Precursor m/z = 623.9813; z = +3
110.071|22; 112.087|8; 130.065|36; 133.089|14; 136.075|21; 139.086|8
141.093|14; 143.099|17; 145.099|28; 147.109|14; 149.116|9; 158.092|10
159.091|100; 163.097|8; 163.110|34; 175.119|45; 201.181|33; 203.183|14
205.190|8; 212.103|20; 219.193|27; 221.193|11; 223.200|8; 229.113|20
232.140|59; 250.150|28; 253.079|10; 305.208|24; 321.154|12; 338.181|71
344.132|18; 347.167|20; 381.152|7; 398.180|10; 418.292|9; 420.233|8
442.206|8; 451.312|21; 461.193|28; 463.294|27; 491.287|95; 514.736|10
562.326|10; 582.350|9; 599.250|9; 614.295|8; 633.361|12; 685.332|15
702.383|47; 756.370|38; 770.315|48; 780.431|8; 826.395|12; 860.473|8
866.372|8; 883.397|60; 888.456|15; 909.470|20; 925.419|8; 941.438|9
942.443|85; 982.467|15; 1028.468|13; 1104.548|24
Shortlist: {"(+304.21)-WPNWVLGNHDN(+0.98)GR": "99%"}
Calculated monoisotopic mass: 1868.9225 Da; Precursor error: -0.2 ppm; Explained intensity: 42%; Bonds covered: 9 of 12; From protein: alpha-glucosidase (C7M84_005000, A0A423TJ01); Position in protein: 353-365; Protein's organism: Penaeus vannamei; Order taken from the database: P2-N3, G7-N8, H9-D10
Peaks accounted for: 110.07 H immonium, 112.09 R-NH3 immonium, 158.09 y1-NH3, 159.09 W immonium, 175.12 y1, 232.14 y2, 347.17 y3, 398.18 int PNW, 442.21 y8++, 463.29 a1, 491.29 b1, 599.25 y5, 702.38 b3, 770.32 y7, 860.47 a4, 866.37 y8-NH3, 883.40 y8, 888.46 b4, 982.47 y9

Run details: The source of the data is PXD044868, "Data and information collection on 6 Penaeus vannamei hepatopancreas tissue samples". Biological source: Penaeus vannamei. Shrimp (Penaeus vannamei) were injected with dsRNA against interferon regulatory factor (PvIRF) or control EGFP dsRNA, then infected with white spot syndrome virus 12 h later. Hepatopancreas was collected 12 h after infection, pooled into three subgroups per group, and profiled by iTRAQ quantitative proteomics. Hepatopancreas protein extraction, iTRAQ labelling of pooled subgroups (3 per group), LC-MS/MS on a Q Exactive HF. Experimental condition: material: hepatopancreas; treatment: white spot syndrome virus infection; time: 12 h post infection. Enzyme: trypsin. These spectra were measured on Q Exactive HF.